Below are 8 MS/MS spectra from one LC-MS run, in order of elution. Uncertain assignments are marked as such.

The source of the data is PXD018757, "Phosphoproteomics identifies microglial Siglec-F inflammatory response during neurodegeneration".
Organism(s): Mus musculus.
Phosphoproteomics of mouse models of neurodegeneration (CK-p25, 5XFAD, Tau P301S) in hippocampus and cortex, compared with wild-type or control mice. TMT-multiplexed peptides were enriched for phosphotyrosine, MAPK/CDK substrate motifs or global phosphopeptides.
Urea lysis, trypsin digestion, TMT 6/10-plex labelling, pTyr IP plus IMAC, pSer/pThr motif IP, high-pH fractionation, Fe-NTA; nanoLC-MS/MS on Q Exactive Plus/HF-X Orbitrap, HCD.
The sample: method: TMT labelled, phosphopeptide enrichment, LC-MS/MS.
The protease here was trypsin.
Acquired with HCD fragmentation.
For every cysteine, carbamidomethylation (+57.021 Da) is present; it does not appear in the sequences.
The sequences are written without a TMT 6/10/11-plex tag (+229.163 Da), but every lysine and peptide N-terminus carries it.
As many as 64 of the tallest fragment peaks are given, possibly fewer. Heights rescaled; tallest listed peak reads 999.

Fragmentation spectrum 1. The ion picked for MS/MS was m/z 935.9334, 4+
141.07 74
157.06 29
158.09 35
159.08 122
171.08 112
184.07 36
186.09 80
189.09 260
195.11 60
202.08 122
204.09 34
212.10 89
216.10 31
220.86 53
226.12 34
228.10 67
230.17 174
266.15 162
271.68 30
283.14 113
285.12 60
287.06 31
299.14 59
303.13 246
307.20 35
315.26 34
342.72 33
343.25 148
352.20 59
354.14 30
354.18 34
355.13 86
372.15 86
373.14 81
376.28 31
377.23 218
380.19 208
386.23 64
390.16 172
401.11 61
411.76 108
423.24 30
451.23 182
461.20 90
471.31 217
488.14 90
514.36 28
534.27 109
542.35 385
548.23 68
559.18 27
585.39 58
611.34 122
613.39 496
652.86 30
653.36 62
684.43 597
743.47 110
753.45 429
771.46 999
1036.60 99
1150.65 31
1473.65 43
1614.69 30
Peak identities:
y2: 287.06
y3: 401.11
y4: 488.14
y5: 559.18
b1: 343.25
b2: 471.31
b3: 542.35
b4: 613.39
b5: 684.43
b6: 771.46
b9: 1036.60
b10: 1150.65
y2-H3PO4: 189.09
y3-H3PO4: 303.13
y4-H3PO4: 390.16
y5-H3PO4: 461.20
y6-H3PO4: 548.23
b6-H2O: 753.45
a1: 315.26
a3: 514.36
a4: 585.39
a6: 743.47
internal-AS-H2O: 141.07
internal-AN-CO: 158.09
internal-AS: 159.08
internal-SN-H2O: 184.07
internal-AN: 186.09
internal-PP: 195.11
internal-SN: 202.08
internal-TN: 216.10
internal-PPA: 266.15
internal-PAN: 283.14
internal-PANA: 354.18
internal-PPAN: 380.19
internal-PPANA: 451.23
intact tag: 230.17
Likeliest peptide: IQAAASPPANATAASDTNAGDRGQTNNAASASASNST(ph), probability 80% / IQAAASPPANATAASDTNAGDRGQTNNAASASASNS(ph)T, probability 10%
The fragments leave the site open.
Measured neutral mass: 3739.704 Da

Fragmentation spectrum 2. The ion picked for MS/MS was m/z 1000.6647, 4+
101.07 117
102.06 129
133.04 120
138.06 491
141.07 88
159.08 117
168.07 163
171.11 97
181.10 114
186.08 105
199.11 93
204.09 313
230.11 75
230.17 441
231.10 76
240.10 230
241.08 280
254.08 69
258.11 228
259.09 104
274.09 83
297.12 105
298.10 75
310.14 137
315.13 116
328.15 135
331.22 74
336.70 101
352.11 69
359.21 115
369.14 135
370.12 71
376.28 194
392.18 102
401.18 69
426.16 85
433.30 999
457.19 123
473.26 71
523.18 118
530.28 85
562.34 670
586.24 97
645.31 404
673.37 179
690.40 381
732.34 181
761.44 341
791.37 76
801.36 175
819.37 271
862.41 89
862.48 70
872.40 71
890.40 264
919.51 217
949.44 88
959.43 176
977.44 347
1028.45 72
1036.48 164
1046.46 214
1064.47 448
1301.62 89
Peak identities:
y1: 376.28
y2: 433.30
y3: 562.34
y4: 690.40
y5: 761.44
y6: 862.48
y7: 919.51
b1: 359.21
b3: 473.26
b4: 530.28
b5: 645.31
b6: 732.34
b7: 819.37
b8: 890.40
b9: 977.44
b10: 1064.47
y4-NH3: 673.37
y4-H2O^2+: 336.70
b7-H2O: 801.36
b8-H2O: 872.40
b9-H2O: 959.43
b10-H2O: 1046.46
a1: 331.22
a7: 791.37
a8: 862.41
a9: 949.44
a10: 1036.48
internal-SA-H2O: 141.07
internal-SA: 159.08
internal-PT-CO: 171.11
internal-PT-H2O: 181.10
internal-PT: 199.11
internal-GTA: 230.11
internal-TE: 231.10
internal-EQ-H2O: 240.10
internal-EE-H2O: 241.08
internal-EQ: 258.11
internal-EE: 259.09
internal-EQG-H2O: 297.12
internal-PTE-H2O: 310.14
internal-EQG: 315.13
internal-PTE: 328.15
internal-PTEE: 457.19
internal-PTEEE: 586.24
Imm-Q: 101.07
Imm-E: 102.06
Imm-C(cam): 133.04
intact tag: 230.17
Likeliest peptide: EGGGDSSASSPTEEEQEQGEMS(ph)ACSDEGTAQEGK, probability 30% / EGGGDSSASSPTEEEQEQGEMSACS(ph)DEGTAQEGK, probability 30% / EGGGDSSASSPT(ph)EEEQEQGEMSACSDEGTAQEGK, probability 25%
The fragments leave the site open.
Measured neutral mass: 3998.630 Da

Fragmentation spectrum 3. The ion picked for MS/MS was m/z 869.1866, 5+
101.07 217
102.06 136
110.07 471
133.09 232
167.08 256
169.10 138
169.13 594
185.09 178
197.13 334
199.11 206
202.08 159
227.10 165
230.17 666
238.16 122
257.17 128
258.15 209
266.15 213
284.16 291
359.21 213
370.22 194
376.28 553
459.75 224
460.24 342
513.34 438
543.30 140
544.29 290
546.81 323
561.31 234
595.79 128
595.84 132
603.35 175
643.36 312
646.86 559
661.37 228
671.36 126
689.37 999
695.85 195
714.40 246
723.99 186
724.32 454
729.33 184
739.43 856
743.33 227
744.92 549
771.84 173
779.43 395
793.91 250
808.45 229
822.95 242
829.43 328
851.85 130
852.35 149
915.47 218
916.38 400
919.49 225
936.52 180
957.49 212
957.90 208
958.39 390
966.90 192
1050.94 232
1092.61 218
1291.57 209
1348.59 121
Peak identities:
y1: 376.28
y2: 513.34
y2^2+: 257.17
y4: 739.43
y4^2+: 370.22
y8^2+: 595.79
y10^2+: 695.85
y12^2+: 793.91
b1: 359.21
b3: 561.31
b4: 689.37
b6: 915.47
b9: 1291.57
b10: 1348.59
b11^2+: 743.33
b12^2+: 771.84
b13^2+: 851.85
b14^2+: 916.38
b15^2+: 966.90
y5-H3PO4: 808.45
y6-H3PO4: 936.52
y8-H3PO4: 1092.61
y8-H3PO4^2+: 546.81
y9-H3PO4^2+: 603.35
y10-H3PO4^2+: 646.86
y12-H3PO4^2+: 744.92
b3-H2O: 543.30
b4-H2O: 671.36
b15-H2O^2+: 957.90
b15-NH3^2+: 958.39
b17-H3PO4^2+: 1050.94
a4: 661.37
internal-PS-H2O: 167.08
internal-PV-CO: 169.13
internal-PS: 185.09
internal-PV: 197.13
internal-TP: 199.11
internal-SN: 202.08
internal-PE: 227.10
internal-SLG: 258.15
internal-PVS-H2O: 266.15
internal-PVS: 284.16
Imm-Q: 101.07
Imm-E: 102.06
Imm-H: 110.07
intact tag: 230.17
b13^2+ isotope: 852.35
Likeliest peptide: ETTQPETCDGHGCETVS(ph)PSNSATPVSLGVQS(ph)PEHK, probability 65% / ETTQPETCDGHGCETVSPSNSAT(ph)PVSLGVQS(ph)PEHK, probability 15% / ETTQPETCDGHGCETVSPSNS(ph)ATPVSLGVQS(ph)PEHK, probability 5% / ETTQPETCDGHGCETVSPS(ph)NSATPVSLGVQS(ph)PEHK, probability 5%
The fragments leave the site open.
Measured neutral mass: 4340.897 Da

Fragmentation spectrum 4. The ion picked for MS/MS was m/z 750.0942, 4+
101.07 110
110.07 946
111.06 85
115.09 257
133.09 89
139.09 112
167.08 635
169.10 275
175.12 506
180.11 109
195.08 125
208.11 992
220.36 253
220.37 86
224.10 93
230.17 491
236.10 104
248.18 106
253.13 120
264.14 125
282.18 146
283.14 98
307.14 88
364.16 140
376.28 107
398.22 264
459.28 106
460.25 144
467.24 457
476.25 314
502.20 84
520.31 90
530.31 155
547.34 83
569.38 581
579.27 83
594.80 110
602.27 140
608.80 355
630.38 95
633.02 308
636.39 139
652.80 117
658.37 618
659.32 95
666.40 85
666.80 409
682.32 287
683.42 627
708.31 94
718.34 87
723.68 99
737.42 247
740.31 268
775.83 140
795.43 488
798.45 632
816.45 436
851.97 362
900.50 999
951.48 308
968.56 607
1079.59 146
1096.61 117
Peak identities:
y1: 175.12
y5: 569.38
y6: 683.42
y7: 798.45
y9: 968.56
y10: 1096.61
b2: 459.28
b3: 530.31
b4: 658.37
b5: 795.43
b5^2+: 398.22
b9^2+: 602.27
b10^2+: 666.80
b11^2+: 740.31
b12^2+: 775.83
y6-NH3: 666.40
y10-NH3: 1079.59
b7-H3PO4: 951.48
b7-H3PO4^2+: 476.25
a4: 630.38
internal-PA: 169.10
internal-PAL: 282.18
internal-PQG: 283.14
internal-PGEM(ox)A: 502.20
Imm-Q: 101.07
Imm-H: 110.07
intact tag: 230.17
Likeliest peptide: TQAQHSS(ph)PGEM(ox)ASS(ph)PQGLDNPALLR, probability 50% / TQAQHS(ph)SPGEM(ox)ASS(ph)PQGLDNPALLR, probability 20% / TQAQHSS(ph)PGEM(ox)AS(ph)SPQGLDNPALLR, probability 20% / TQAQHS(ph)SPGEM(ox)AS(ph)SPQGLDNPALLR, probability 5%
The fragments leave the site open.
Measured neutral mass: 2996.348 Da

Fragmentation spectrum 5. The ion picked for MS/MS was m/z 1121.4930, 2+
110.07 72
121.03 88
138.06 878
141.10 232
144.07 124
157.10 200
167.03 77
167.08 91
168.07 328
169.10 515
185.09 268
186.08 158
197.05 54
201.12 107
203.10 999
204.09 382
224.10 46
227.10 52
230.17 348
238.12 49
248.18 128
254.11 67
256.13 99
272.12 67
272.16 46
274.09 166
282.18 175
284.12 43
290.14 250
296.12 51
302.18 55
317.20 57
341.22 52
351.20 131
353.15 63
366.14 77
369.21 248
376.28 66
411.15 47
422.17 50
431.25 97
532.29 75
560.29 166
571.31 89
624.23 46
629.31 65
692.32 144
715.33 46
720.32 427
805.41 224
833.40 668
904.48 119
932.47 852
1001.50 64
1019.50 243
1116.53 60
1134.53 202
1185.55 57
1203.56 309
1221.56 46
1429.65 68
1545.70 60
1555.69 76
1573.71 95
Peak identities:
y2: 203.10
y3: 290.14
y6: 571.31
b1: 317.20
b2: 431.25
b3: 560.29
b4: 720.32
b5: 833.40
b6: 932.47
b7: 1019.50
b8: 1134.53
b9: 1221.56
y2-H2O: 185.09
y3-H2O: 272.12
b7-H2O: 1001.50
b8-H2O: 1116.53
b9-H2O: 1203.56
b11-H2O: 1429.65
b13-H3PO4: 1573.71
a3: 532.29
a4: 692.32
a5: 805.41
a6: 904.48
internal-PA-CO: 141.10
internal-PA: 169.10
internal-LS: 201.12
internal-PE: 227.10
internal-ALS: 272.16
internal-PAL: 282.18
internal-PEG: 284.12
internal-PALS: 369.21
intact tag: 230.17
Likeliest peptide: SNECLVSDSPEGS(ph)PALSPS, probability 80% / SNECLVSDS(ph)PEGSPALSPS, probability 15%
The fragments leave the site open.
Measured neutral mass: 2240.971 Da

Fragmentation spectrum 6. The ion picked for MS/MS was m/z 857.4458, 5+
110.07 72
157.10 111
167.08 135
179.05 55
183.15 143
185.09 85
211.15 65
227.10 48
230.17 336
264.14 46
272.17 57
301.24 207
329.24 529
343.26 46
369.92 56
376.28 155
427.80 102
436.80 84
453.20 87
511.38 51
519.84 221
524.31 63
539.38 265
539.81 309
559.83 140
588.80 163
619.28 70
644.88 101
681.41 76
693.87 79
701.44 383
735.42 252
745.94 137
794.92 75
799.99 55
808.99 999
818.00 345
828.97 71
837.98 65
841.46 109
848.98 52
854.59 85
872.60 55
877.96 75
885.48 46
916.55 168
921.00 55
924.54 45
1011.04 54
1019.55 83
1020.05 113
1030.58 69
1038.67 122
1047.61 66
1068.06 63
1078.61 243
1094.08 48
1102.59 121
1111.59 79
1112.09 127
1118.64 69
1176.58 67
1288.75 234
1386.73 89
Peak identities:
y2: 272.17
y10: 1047.61
y10^2+: 524.31
y11: 1118.64
y11^2+: 559.83
y14^2+: 735.42
b1: 343.26
b4: 872.60
b4^2+: 436.80
b10^2+: 794.92
y10-NH3: 1030.58
b4-H2O: 854.59
b4-H2O^2+: 427.80
b6-H3PO4: 1038.67
b6-H3PO4^2+: 519.84
b9-H3PO4^2+: 681.41
b10-H3PO4^2+: 745.94
b12-H3PO4^2+: 837.98
b12-H2O^2+: 877.96
internal-PPEE: 453.20
Imm-H: 110.07
intact tag: 230.17
Likeliest peptide: IAKTPS(ph)PPEEPSPLPS(ph)PTASPNHTLAPASPAPVRPR, probability 30% / IAKTPS(ph)PPEEPSPLPSPTAS(ph)PNHTLAPASPAPVRPR, probability 25% / IAKTPS(ph)PPEEPS(ph)PLPSPTASPNHTLAPASPAPVRPR, probability 25% / IAKTPS(ph)PPEEPSPLPSPT(ph)ASPNHTLAPASPAPVRPR, probability 5%
The fragments leave the site open.
Measured neutral mass: 4282.193 Da

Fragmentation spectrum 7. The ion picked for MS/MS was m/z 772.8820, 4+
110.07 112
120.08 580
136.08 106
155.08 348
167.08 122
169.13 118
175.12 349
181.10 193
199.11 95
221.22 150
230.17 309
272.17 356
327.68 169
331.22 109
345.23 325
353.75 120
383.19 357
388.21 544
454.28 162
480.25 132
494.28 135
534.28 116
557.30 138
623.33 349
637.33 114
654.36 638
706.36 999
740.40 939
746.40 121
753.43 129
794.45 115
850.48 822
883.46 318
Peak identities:
y1: 175.12
y3: 345.23
y5: 557.30
y6: 654.36
y6^2+: 327.68
y7: 753.43
y8: 850.48
b1: 331.22
b2: 494.28
b3: 623.33
y6-NH3: 637.33
b4-H3PO4: 706.36
internal-PG: 155.08
internal-PT-H2O: 181.10
internal-PT: 199.11
internal-PGLD: 383.19
internal-PGLDP: 480.25
Imm-F: 120.08
Imm-Y: 136.08
intact tag: 230.17
Likeliest peptide: TYET(ph)PPPSPGLDPTFSNQPVPPDAVR, probability 80% / TYETPPPS(ph)PGLDPTFSNQPVPPDAVR, probability 5%
The fragments leave the site open.
Measured neutral mass: 3087.499 Da

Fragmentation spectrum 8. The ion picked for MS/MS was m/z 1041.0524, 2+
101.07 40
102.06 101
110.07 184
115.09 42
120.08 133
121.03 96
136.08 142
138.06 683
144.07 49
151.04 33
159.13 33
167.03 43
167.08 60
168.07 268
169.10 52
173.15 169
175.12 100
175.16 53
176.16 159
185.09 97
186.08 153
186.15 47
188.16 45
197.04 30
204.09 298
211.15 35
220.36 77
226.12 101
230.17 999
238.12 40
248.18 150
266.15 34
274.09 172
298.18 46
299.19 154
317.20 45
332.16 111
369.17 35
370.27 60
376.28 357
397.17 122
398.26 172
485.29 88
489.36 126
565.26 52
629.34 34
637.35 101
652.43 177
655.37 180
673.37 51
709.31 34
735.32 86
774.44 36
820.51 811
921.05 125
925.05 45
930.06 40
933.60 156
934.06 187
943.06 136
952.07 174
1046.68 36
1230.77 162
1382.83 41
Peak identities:
y1: 376.28
y2: 489.36
y3: 652.43
y5: 820.51
y6: 933.60
y7: 1046.68
y9: 1230.77
b1: 397.17
b2-H3PO4: 398.26
b3-H3PO4: 485.29
b3-H2O: 565.26
a1: 369.17
internal-PSI: 298.18
internal-PAY: 332.16
Imm-Y: 136.08
intact tag: 230.17
Likeliest peptide: S(ph)VSTS(ph)PSILPAYLK, probability 65% / S(ph)VST(ph)SPSILPAYLK, probability 15% / S(ph)VSTSPS(ph)ILPAYLK, probability 5%
The fragments leave the site open.
Measured neutral mass: 2080.090 Da